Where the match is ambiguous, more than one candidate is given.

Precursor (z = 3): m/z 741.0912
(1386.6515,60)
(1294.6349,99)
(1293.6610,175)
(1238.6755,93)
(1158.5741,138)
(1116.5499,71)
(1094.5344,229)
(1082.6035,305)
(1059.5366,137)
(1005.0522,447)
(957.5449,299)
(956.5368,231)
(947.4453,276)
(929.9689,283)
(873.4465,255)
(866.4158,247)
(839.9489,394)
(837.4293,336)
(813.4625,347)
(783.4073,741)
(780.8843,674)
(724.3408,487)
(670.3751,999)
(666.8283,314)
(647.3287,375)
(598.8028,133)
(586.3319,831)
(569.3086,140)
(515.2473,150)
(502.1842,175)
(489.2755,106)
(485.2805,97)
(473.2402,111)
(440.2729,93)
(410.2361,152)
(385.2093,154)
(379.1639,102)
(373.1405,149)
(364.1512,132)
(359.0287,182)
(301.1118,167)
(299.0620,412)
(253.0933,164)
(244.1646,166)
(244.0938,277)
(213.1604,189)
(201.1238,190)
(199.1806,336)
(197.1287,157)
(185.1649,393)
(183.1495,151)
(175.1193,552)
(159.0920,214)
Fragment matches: y16³⁺ at 670.38, y1 at 175.12, y16²⁺ at 1005.05, a2 at 185.16, y15²⁺ at 956.54, imm(W) at 159.09, b2 at 213.16, y6²⁺ at 410.24, y4 at 569.31, y3 at 440.27
Putative IDs:
  VLPPLEQVWNLLHLEHKR, probability 90%
Modifications: none | Molecular formula: C104H165N29O25 | Monoisotopic mass: 2220.2531 Da | Intensity explained: 24% | Backbone bonds with an ion: 6 of 17 | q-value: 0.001 | Source protein: Lysine-specific demethylase 6B (Kdm6b, Q5NCY0) | Organism: Mus musculus | Neutral mass: 2220.252 Da

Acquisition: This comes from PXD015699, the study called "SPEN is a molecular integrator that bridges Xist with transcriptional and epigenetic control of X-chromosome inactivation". Species of origin: Mus musculus. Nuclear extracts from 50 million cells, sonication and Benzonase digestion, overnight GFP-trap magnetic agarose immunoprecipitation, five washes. Experimental condition: material: nuclear extract; extract: GFP-trap immunoprecipitate. Proteins were proteolysed with trypsin. Instrument: Q Exactive HF-X (fragmentation by HCD).